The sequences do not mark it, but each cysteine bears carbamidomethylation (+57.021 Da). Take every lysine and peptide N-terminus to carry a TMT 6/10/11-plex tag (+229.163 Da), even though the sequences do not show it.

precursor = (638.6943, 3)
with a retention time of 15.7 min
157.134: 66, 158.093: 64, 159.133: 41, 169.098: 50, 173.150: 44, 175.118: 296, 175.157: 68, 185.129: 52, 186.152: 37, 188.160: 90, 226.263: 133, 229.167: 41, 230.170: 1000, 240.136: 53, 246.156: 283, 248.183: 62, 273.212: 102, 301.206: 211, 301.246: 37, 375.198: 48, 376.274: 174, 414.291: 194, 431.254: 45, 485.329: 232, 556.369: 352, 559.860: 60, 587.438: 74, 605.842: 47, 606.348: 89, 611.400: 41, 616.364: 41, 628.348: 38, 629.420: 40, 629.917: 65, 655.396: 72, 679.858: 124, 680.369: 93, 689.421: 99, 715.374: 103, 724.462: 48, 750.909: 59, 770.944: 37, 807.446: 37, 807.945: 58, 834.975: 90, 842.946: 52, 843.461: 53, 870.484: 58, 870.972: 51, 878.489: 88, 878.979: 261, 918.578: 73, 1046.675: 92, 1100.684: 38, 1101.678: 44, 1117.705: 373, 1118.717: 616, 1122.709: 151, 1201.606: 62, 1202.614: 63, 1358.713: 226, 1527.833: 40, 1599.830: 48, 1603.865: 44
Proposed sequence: ALAAPAAEEKEEAR
Estimated confidence: 0.99
Explained intensity: 49%
Bonds covered: 9 of 13
Protein match: Large neutral amino acids transporter small subunit 1 (SLC7A5, Q01650)
Neutral mass: 1913.061 Da
Residues the ladder does not order: P5-A6, A7-E9, K10-E11
Marked peaks: 158.093: y1-NH3 | 175.118: y1 | 230.170: whole tag | 240.136: internal AAP | 246.156: y2 | 273.212: a1 | 301.206: b1 | 375.198: y3 | 414.291: b2 | 431.254: y5++ | 485.329: b3 | 556.369: b4 | 679.858: y10++ | 715.374: y11++ | 724.462: b6 | 750.909: y12++ | 807.446: y13++ | 807.945: y13++ M+1 | 834.975: b12++ | 870.484: b13++ | 1358.713: y10

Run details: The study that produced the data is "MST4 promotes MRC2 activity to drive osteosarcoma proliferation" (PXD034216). The sample was sourced from Homo sapiens. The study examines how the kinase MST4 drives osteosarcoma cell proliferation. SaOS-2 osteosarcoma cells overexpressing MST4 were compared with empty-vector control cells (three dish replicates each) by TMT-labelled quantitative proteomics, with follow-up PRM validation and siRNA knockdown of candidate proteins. Recorded for this sample: strain: SaOS-2; material: osteosarcoma cells; tmt mix: MST4 overexpression and empty vector control, three replicates each. The enzyme used for digestion was trypsin. Instrument: Orbitrap Fusion, HCD.